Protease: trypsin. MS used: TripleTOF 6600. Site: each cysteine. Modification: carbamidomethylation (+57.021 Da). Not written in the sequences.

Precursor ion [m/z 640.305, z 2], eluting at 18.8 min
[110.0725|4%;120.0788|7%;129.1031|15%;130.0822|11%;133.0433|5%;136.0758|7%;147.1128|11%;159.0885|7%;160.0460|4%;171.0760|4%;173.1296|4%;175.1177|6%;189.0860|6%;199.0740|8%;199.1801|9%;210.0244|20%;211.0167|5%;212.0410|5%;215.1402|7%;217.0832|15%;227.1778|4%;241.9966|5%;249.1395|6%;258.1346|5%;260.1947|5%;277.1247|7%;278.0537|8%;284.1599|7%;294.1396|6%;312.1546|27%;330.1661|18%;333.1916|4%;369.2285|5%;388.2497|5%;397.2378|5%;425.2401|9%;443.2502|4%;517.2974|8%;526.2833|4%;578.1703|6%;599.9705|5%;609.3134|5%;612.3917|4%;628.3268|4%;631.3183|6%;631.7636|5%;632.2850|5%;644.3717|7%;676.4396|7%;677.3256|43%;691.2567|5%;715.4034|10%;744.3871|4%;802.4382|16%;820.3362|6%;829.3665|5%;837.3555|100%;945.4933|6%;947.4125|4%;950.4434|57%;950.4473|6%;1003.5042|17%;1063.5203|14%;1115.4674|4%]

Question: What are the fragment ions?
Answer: y1 +K = 147.1128; y2 +I = 260.1947; y3 +Q = 388.2497; y4 +E = 517.2974; y5 +C = 677.3256; y6 +C = 837.3555; y7 +L = 950.4434; y8 +I = 1063.5203; b2 +ES = 217.0832; b3 +I = 330.1661; b4 +L = 443.2502; y1-H2O = 129.1031; y6-NH3 = 820.3362; b2-H2O = 199.0740; b3-H2O = 312.1546; b4-H2O = 425.2401; b9-H2O = 1115.4674; a2 = 189.0860; int. CCEQ = 578.1703; immonium C(cam) = 133.0433

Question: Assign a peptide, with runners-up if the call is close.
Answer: ESILCCEQIK - very high, 99%

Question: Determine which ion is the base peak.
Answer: Peak at m/z 837.3555, assigned y6: the last 6 residues (CCEQIK), charge 1+.

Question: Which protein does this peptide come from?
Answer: Spore coat protein (CN398_21310, A0A9X6Z3L0), residues 2 to 11; number of other genes with the same peptide: 5.